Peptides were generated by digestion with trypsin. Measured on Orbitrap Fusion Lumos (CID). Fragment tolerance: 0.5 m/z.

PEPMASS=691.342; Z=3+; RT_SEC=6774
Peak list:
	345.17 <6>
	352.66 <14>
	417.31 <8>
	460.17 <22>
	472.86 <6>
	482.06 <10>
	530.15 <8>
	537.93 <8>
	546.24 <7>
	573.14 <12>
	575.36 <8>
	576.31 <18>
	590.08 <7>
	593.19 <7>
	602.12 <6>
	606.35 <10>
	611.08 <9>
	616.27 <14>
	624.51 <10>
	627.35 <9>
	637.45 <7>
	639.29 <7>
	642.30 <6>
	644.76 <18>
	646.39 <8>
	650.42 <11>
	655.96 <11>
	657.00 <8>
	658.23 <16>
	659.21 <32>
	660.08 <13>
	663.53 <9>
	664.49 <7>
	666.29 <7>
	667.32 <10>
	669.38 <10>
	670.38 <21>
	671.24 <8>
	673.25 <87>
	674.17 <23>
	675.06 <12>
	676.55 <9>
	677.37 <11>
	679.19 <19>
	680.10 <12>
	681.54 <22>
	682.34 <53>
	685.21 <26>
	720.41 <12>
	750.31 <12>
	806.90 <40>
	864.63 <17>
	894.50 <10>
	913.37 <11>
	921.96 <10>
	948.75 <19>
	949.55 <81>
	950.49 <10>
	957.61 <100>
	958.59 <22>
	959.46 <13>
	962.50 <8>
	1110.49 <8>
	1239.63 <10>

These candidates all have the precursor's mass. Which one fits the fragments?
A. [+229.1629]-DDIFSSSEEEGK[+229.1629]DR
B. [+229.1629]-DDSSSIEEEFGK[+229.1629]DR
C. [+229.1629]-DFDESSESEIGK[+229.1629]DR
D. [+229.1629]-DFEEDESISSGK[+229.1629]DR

The answer is A. Count of matched b and y ions: 18 for A, 7 for B, 4 for C and 5 for D.

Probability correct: 0.99
Ions assigned:
949.55  b13++
806.90  y12++
460.17  b2
864.63  y13++
720.41  b4
750.31  y11++
573.14  b3
894.50  b6
1239.63  b9
962.50  y6
417.31  y5++
1110.49  b8
590.08  y8++
546.24  y7++
345.17  b1